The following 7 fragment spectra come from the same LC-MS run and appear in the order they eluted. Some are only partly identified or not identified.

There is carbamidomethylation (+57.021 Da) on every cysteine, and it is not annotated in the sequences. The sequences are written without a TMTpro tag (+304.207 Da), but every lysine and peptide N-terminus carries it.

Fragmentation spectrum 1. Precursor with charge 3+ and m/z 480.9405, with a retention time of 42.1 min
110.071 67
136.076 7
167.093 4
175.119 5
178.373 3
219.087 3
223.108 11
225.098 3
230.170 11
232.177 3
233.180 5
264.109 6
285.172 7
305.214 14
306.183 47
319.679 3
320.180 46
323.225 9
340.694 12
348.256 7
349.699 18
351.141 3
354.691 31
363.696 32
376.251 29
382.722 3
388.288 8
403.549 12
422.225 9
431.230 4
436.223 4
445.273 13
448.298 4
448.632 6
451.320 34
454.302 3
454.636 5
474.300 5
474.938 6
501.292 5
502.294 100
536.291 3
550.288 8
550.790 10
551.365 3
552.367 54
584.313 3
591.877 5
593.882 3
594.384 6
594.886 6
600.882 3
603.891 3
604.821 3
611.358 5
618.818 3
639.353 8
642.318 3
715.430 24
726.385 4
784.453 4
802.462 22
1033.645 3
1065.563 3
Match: AS[-18.0106]GHSYTK 90%
Mods: dehydration on S2; Molecular formula: C52[13C]14H103N13[15N]4O18; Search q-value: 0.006; Order taken from the database: none
Fragment annotation:
110.071 67 imm(H)
136.076 7 imm(Y)
167.093 4 unknown
175.119 5 unknown
178.373 3 unknown
219.087 3 unknown
223.108 11 unknown
225.098 3 internal HS
230.170 11 unknown
232.177 3 unknown
233.180 5 unknown
264.109 6 internal S[-18.0106]GH
285.172 7 unknown
305.214 14 whole tag
306.183 47 unknown
319.679 3 unknown
320.180 46 b4 2+
323.225 9 unknown
340.694 12 unknown
348.256 7 a1
349.699 18 unknown
351.141 3 internal S[-18.0106]GHS
354.691 31 b5-H2O 2+
363.696 32 b5 2+
376.251 29 b1
382.722 3 unknown
388.288 8 unknown
403.549 12 unknown
422.225 9 unknown
431.230 4 unknown
436.223 4 b6-H2O 2+
445.273 13 b2
448.298 4 unknown
448.632 6 unknown
451.320 34 y1
454.302 3 unknown
454.636 5 unknown
474.300 5 a3
474.938 6 p-H2O 3+
501.292 5 unknown
502.294 100 b3
536.291 3 unknown
550.288 8 unknown
550.790 10 unknown
551.365 3 unknown
552.367 54 y2
584.313 3 unknown
591.877 5 unknown
593.882 3 unknown
594.384 6 unknown
594.886 6 unknown
600.882 3 unknown
603.891 3 unknown
604.821 3 unknown
611.358 5 a4
618.818 3 unknown
639.353 8 b4
642.318 3 unknown
715.430 24 y3
726.385 4 b5
784.453 4 y4-H2O
802.462 22 y4
1033.645 3 unknown
1065.563 3 y7

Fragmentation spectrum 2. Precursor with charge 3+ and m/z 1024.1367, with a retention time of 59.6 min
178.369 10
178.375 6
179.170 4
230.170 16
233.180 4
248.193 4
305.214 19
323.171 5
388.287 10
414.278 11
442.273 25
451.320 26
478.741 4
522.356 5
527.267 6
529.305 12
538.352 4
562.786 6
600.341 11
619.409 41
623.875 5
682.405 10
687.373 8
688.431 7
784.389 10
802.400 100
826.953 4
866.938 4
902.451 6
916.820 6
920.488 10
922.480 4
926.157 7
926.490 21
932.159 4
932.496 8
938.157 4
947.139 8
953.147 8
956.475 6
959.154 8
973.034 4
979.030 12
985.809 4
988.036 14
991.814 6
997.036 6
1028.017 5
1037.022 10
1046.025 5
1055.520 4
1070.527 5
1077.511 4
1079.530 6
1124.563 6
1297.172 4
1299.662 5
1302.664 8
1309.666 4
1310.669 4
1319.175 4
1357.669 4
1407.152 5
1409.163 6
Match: HSASDPGPAPVVNSS[+79.9663]S[+79.9663]RSSS[+79.9663]PAK 10%; else HSASDPGPAPVVNSSSRS[+79.9663]S[+79.9663]S[+79.9663]PAK 10%; else HSASDPGPAPVVNSSS[+79.9663]RSS[+79.9663]S[+79.9663]PAK 10%; else HSASDPGPAPVVNSSS[+79.9663]RS[+79.9663]SS[+79.9663]PAK 10%
The peaks do not settle the modification site.
Fragment annotation under the best match:
178.369 10 unknown
178.375 6 unknown
179.170 4 unknown
230.170 16 unknown
233.180 4 unknown
248.193 4 unknown
305.214 19 whole tag
323.171 5 internal PGPA
388.287 10 unknown
414.278 11 a1
442.273 25 b1
451.320 26 y1
478.741 4 b7 2+
522.356 5 y2
527.267 6 b8 2+
529.305 12 b2
538.352 4 unknown
562.786 6 b9 2+
600.341 11 b3
619.409 41 y3
623.875 5 unknown
682.405 10 unknown
687.373 8 b4
688.431 7 y4-H3PO4
784.389 10 b5-H2O
802.400 100 b5
826.953 4 unknown
866.938 4 unknown
902.451 6 unknown
916.820 6 unknown
920.488 10 unknown
922.480 4 unknown
926.157 7 unknown
926.490 21 unknown
932.159 4 unknown
932.496 8 unknown
938.157 4 unknown
947.139 8 unknown
953.147 8 unknown
956.475 6 b7
959.154 8 unknown
973.034 4 unknown
979.030 12 unknown
985.809 4 unknown
988.036 14 unknown
991.814 6 unknown
997.036 6 unknown
1028.017 5 unknown
1037.022 10 unknown
1046.025 5 unknown
1055.520 4 unknown
1070.527 5 unknown
1077.511 4 unknown
1079.530 6 unknown
1124.563 6 b9
1297.172 4 unknown
1299.662 5 unknown
1302.664 8 b11-H2O
1309.666 4 unknown
1310.669 4 unknown
1319.175 4 unknown
1357.669 4 unknown
1407.152 5 unknown
1409.163 6 unknown

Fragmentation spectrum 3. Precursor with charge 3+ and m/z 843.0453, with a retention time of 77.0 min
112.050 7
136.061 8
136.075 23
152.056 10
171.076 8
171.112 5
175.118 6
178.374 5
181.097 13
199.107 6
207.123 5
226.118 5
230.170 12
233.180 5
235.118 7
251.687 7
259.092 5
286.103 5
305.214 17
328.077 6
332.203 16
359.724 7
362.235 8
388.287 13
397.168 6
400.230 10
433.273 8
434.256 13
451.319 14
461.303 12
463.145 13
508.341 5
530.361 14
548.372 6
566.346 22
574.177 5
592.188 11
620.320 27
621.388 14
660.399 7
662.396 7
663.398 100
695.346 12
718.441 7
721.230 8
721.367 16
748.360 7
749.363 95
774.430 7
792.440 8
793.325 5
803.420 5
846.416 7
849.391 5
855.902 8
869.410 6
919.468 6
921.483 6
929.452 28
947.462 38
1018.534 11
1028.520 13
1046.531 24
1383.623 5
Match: EGEEPTVYS[+79.9663]DDEEPKD 98%
Mods: phosphorylation on S9; Molecular formula: C92[13C]14H162N19[15N]4O45P; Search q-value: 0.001; Order taken from the database: G2-E3, Y8-D11, K15-D16
Fragment annotation:
112.050 7 unknown
136.061 8 unknown
136.075 23 imm(Y)
152.056 10 unknown
171.076 8 unknown
171.112 5 internal PT-CO
175.118 6 unknown
178.374 5 unknown
181.097 13 internal PT-H2O
199.107 6 internal PT
207.123 5 unknown
226.118 5 unknown
230.170 12 unknown
233.180 5 unknown
235.118 7 unknown
251.687 7 unknown
259.092 5 internal EE
286.103 5 unknown
305.214 17 whole tag
328.077 6 unknown
332.203 16 y3 2+
359.724 7 unknown
362.235 8 unknown
388.287 13 unknown
397.168 6 unknown
400.230 10 unknown
433.273 8 unknown
434.256 13 b1
451.319 14 unknown
461.303 12 unknown
463.145 13 unknown
508.341 5 unknown
530.361 14 internal PK
548.372 6 unknown
566.346 22 y2
574.177 5 unknown
592.188 11 unknown
620.320 27 b3
621.388 14 unknown
660.399 7 unknown
662.396 7 unknown
663.398 100 y3
695.346 12 unknown
718.441 7 unknown
721.230 8 unknown
721.367 16 a4
748.360 7 unknown
749.363 95 b4
774.430 7 y4-H2O
792.440 8 y4
793.325 5 unknown
803.420 5 unknown
846.416 7 b5
849.391 5 unknown
855.902 8 unknown
869.410 6 unknown
919.468 6 a6
921.483 6 y5
929.452 28 b6-H2O
947.462 38 b6
1018.534 11 a7
1028.520 13 b7-H2O
1046.531 24 b7
1383.623 5 y9-H3PO4

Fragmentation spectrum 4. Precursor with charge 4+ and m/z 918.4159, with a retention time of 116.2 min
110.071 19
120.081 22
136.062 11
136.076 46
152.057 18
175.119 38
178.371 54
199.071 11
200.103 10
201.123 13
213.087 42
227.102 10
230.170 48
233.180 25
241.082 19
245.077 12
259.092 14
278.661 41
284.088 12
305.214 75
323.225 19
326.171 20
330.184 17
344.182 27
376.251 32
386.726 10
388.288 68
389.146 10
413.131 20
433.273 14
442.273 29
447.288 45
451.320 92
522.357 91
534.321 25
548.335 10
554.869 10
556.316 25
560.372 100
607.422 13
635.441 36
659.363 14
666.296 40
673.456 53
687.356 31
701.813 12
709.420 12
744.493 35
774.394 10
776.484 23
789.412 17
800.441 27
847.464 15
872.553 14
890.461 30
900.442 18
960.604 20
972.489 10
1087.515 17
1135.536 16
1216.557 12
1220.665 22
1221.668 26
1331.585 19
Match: HNMIGDDEDAYSDSEGNEVM[+15.9949]T[+79.9663]PDILAK 35%; else HNMIGDDEDAYS[+79.9663]DSEGNEVM[+15.9949]TPDILAK 30%; else HNMIGDDEDAYSDS[+79.9663]EGNEVM[+15.9949]TPDILAK 30%
The peaks do not settle the modification site.
Fragment annotation under the best match:
110.071 19 imm(H)
120.081 22 unknown
136.062 11 unknown
136.076 46 imm(Y)
152.057 18 unknown
175.119 38 unknown
178.371 54 unknown
199.071 11 unknown
200.103 10 unknown
201.123 13 unknown
213.087 42 unknown
227.102 10 unknown
230.170 48 unknown
233.180 25 unknown
241.082 19 unknown
245.077 12 unknown
259.092 14 unknown
278.661 41 b2 2+
284.088 12 unknown
305.214 75 whole tag
323.225 19 unknown
326.171 20 internal PDI
330.184 17 unknown
344.182 27 b3 2+
376.251 32 unknown
386.726 10 unknown
388.288 68 unknown
389.146 10 unknown
413.131 20 unknown
433.273 14 unknown
442.273 29 b1
447.288 45 unknown
451.320 92 y1
522.357 91 y2
534.321 25 unknown
548.335 10 unknown
554.869 10 unknown
556.316 25 b2
560.372 100 unknown
607.422 13 unknown
635.441 36 y3
659.363 14 a3
666.296 40 b9 2+
673.456 53 unknown
687.356 31 b3
701.813 12 b10 2+
709.420 12 unknown
744.493 35 unknown
774.394 10 unknown
776.484 23 unknown
789.412 17 unknown
800.441 27 b4
847.464 15 unknown
872.553 14 unknown
890.461 30 unknown
900.442 18 unknown
960.604 20 y6
972.489 10 b6
1087.515 17 b7
1135.536 16 unknown
1216.557 12 b8
1220.665 22 unknown
1221.668 26 unknown
1331.585 19 b9

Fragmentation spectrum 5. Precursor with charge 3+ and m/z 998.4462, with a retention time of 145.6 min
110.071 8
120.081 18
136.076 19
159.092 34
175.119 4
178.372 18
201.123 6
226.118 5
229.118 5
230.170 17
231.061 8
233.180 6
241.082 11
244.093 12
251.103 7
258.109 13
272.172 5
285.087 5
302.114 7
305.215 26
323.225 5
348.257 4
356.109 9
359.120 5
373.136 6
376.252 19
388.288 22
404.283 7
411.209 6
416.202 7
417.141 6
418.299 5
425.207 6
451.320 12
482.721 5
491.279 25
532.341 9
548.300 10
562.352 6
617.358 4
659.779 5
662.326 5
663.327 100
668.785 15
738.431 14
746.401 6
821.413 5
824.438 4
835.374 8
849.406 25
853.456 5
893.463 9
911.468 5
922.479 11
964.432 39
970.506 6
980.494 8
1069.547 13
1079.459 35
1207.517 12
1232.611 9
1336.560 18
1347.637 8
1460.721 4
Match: ADGDWDDQEVLDYFS[+79.9663]DKESA 99%
Mods: phosphorylation on S15; Molecular formula: C115[13C]14H188N25[15N]4O50P; Order taken from the database: V10-S15, K17-A20
Fragment annotation:
110.071 8 unknown
120.081 18 imm(F)
136.076 19 imm(Y)
159.092 34 imm(W)
175.119 4 unknown
178.372 18 unknown
201.123 6 internal EV-CO
226.118 5 unknown
229.118 5 internal EV
230.170 17 unknown
231.061 8 internal DD
233.180 6 unknown
241.082 11 unknown
244.093 12 internal DQ
251.103 7 unknown
258.109 13 internal QE
272.172 5 unknown
285.087 5 unknown
302.114 7 internal DW
305.215 26 whole tag
323.225 5 unknown
348.257 4 a1
356.109 9 unknown
359.120 5 internal DDQ
373.136 6 internal DQE
376.252 19 b1
388.288 22 unknown
404.283 7 unknown
411.209 6 unknown
416.202 7 unknown
417.141 6 internal DWD
418.299 5 unknown
425.207 6 unknown
451.320 12 unknown
482.721 5 unknown
491.279 25 b2
532.341 9 unknown
548.300 10 b3
562.352 6 internal KE
617.358 4 unknown
659.779 5 unknown
662.326 5 unknown
663.327 100 b4
668.785 15 unknown
738.431 14 y4
746.401 6 unknown
821.413 5 a5
824.438 4 unknown
835.374 8 unknown
849.406 25 b5
853.456 5 y5
893.463 9 unknown
911.468 5 unknown
922.479 11 y6-H3PO4
964.432 39 b6
970.506 6 unknown
980.494 8 unknown
1069.547 13 y7-H3PO4
1079.459 35 b7
1207.517 12 b8
1232.611 9 y8-H3PO4
1336.560 18 b9
1347.637 8 y9-H3PO4
1460.721 4 y10-H3PO4

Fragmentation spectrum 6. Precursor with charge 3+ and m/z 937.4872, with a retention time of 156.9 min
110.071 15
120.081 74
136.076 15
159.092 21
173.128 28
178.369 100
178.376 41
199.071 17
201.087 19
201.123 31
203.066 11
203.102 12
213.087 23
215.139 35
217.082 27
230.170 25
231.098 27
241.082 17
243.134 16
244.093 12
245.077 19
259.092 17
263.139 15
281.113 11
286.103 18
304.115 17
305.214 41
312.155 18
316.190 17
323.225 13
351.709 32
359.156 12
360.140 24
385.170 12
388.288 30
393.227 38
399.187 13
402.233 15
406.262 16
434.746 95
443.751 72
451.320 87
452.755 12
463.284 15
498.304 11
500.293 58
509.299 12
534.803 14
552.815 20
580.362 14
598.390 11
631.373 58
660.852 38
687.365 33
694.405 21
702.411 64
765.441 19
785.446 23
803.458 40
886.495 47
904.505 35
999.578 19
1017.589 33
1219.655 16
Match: TGPAATTLSDTAAAESLVDSSEVTVI 90%
Mods: only the fixed ones; Molecular formula: C113[13C]7H201N27[15N]2O47; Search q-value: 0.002; Order taken from the database: P3-A4, S9-D10, T11-I26
Fragment annotation:
110.071 15 unknown
120.081 74 unknown
136.076 15 unknown
159.092 21 unknown
173.128 28 unknown
178.369 100 unknown
178.376 41 unknown
199.071 17 unknown
201.087 19 unknown
201.123 31 unknown
203.066 11 unknown
203.102 12 unknown
213.087 23 unknown
215.139 35 unknown
217.082 27 unknown
230.170 25 unknown
231.098 27 unknown
241.082 17 unknown
243.134 16 unknown
244.093 12 unknown
245.077 19 unknown
259.092 17 unknown
263.139 15 unknown
281.113 11 unknown
286.103 18 internal SDT-H2O
304.115 17 internal SDT
305.214 41 whole tag
312.155 18 unknown
316.190 17 unknown
323.225 13 unknown
351.709 32 unknown
359.156 12 internal DTAA
360.140 24 unknown
385.170 12 unknown
388.288 30 unknown
393.227 38 unknown
399.187 13 unknown
402.233 15 unknown
406.262 16 b1
434.746 95 unknown
443.751 72 unknown
451.320 87 unknown
452.755 12 unknown
463.284 15 b2
498.304 11 unknown
500.293 58 unknown
509.299 12 unknown
534.803 14 unknown
552.815 20 unknown
580.362 14 unknown
598.390 11 unknown
631.373 58 b4
660.852 38 unknown
687.365 33 unknown
694.405 21 unknown
702.411 64 b5
765.441 19 unknown
785.446 23 b6-H2O
803.458 40 b6
886.495 47 b7-H2O
904.505 35 b7
999.578 19 b8-H2O
1017.589 33 b8
1219.655 16 b10

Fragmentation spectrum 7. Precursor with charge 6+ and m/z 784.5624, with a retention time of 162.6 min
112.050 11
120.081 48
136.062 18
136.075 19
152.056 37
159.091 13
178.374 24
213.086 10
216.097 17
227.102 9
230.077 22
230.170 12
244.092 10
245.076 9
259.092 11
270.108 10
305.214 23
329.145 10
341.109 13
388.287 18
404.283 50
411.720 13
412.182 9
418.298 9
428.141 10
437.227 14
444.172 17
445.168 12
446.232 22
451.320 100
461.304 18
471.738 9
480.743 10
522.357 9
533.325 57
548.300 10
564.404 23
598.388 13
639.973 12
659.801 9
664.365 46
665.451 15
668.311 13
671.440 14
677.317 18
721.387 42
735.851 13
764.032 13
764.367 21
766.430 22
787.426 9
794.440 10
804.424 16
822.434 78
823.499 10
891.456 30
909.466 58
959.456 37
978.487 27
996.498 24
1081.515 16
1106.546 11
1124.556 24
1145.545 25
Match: EDGTWGTEHREPAFPFQPGSITEVCITFDQADLTIK via the M+1 peak 60%
Fragment annotation:
112.050 11 unknown
120.081 48 imm(F)
136.062 18 unknown
136.075 19 unknown
152.056 37 unknown
159.091 13 imm(W)
178.374 24 unknown
213.086 10 unknown
216.097 17 unknown
227.102 9 unknown
230.077 22 unknown
230.170 12 unknown
244.092 10 unknown
245.076 9 unknown
259.092 11 unknown
270.108 10 unknown
305.214 23 whole tag
329.145 10 unknown
341.109 13 unknown
388.287 18 unknown
404.283 50 unknown
411.720 13 unknown
412.182 9 unknown
418.298 9 unknown
428.141 10 unknown
437.227 14 unknown
444.172 17 unknown
445.168 12 unknown
446.232 22 unknown
451.320 100 y1
461.304 18 unknown
471.738 9 unknown
480.743 10 unknown
522.357 9 unknown
533.325 57 unknown
548.300 10 unknown
564.404 23 y2
598.388 13 unknown
639.973 12 b14 3+
659.801 9 unknown
664.365 46 unknown
665.451 15 y3
668.311 13 unknown
671.440 14 unknown
677.317 18 unknown
721.387 42 unknown
735.851 13 unknown
764.032 13 b17 3+
764.367 21 b17 3+ isotope
766.430 22 unknown
787.426 9 unknown
794.440 10 unknown
804.424 16 unknown
822.434 78 unknown
823.499 10 unknown
891.456 30 unknown
909.466 58 unknown
959.456 37 b14 2+
978.487 27 unknown
996.498 24 unknown
1081.515 16 b16 2+
1106.546 11 unknown
1124.556 24 unknown
1145.545 25 b17 2+

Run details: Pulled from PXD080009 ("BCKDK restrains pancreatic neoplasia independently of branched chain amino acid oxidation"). Taxonomy: Mus musculus. Sample conditions: material: pancreas tissue; extract: phosphopeptide enrichment (Fe-NTA). The digesting enzyme was trypsin. Precursors were fragmented using HCD; instrument: Orbitrap Fusion Lumos.